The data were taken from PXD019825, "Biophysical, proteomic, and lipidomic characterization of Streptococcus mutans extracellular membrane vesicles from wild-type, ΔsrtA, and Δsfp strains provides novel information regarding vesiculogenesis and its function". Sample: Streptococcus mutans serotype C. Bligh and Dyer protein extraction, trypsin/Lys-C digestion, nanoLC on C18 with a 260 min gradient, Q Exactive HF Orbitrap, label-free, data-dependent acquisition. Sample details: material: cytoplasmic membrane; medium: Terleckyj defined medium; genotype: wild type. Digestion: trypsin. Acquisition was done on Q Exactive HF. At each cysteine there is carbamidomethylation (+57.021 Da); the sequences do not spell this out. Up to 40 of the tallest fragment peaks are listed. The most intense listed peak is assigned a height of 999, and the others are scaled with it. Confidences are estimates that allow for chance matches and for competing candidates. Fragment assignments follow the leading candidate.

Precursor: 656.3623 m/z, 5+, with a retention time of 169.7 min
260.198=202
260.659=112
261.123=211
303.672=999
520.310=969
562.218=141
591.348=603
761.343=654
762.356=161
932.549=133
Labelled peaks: 260.198 -> y2 +LK, 520.310 -> y4 +PY, 260.659 -> y4++, 591.348 -> y5 +A, 932.549 -> y8 +DLL, 761.343 -> b7, 261.123 -> internal-PY
ID: KAPSFDDLSTSTEILETGIKVIDLLAPYLK (prob. 60%)